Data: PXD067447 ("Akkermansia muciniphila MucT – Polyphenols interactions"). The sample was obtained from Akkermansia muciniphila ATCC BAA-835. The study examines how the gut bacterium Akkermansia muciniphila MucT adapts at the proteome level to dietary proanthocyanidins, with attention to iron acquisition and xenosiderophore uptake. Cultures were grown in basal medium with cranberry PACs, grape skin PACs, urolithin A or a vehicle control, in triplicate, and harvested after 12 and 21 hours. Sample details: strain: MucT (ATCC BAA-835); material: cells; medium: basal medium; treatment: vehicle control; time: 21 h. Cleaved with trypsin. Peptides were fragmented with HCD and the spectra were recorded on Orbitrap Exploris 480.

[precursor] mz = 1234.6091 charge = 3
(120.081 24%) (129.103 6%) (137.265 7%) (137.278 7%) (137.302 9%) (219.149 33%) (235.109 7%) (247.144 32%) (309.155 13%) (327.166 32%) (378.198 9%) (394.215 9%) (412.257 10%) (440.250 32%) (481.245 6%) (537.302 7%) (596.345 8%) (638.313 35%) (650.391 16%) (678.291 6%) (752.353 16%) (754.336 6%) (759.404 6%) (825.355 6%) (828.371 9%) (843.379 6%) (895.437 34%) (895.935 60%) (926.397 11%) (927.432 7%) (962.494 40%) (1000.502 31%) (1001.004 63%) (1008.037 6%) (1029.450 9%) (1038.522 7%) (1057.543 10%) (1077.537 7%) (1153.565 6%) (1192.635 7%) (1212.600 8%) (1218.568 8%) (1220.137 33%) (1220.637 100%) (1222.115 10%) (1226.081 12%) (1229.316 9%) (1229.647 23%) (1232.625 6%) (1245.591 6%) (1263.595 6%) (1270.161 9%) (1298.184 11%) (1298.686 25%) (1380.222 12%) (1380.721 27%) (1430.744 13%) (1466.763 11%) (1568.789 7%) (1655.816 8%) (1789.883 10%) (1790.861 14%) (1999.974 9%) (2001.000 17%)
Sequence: FVFSSTCATYGVPTQIPIPETEKQDPINPYGSSK [0.90]
Modifications: none
Formula: C167H253N39O54S
Mass error: +2.3 ppm
Intensity explained: 60%
Cleavages seen: 13 of 33
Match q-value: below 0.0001
Taxon: Akkermansia muciniphila
Observed mass: 3700.805 Da
Order not fixed by the main ion series: F1-V2, S5-A8, T9-Y10, G11-V12, P13-I16, P17-I18, P19-Q24, P26-I27, P29-Y30, G31-K34
Ion assignments: 120.081 -> imm F; 129.103 -> y(1)-H2O; 219.149 -> a(2); 247.144 -> b(2); 309.155 -> int PTQ-H2O; 327.166 -> int PTQ; 378.198 -> y(4); 394.215 -> b(3); 440.250 -> int PTQI; 481.245 -> b(4); 537.302 -> int PTQIP; 638.313 -> y(6); 650.391 -> int PTQIPI; 752.353 -> y(7); 754.336 -> b(7)-H2O; 825.355 -> b(8)-H2O; 843.379 -> b(8); 895.437 -> y(16)(2+); 895.935 -> y(16)(2+) iso1; 926.397 -> b(9)-H2O; 962.494 -> y(9); 1000.502 -> y(18)(2+); 1001.004 -> y(18)(2+) iso1; 1077.537 -> y(10); 1220.137 -> y(22)(2+); 1263.595 -> b(12); 1298.184 -> y(24)(2+); 1298.686 -> y(24)(2+) iso1; 1789.883 -> y(16); 1999.974 -> y(18)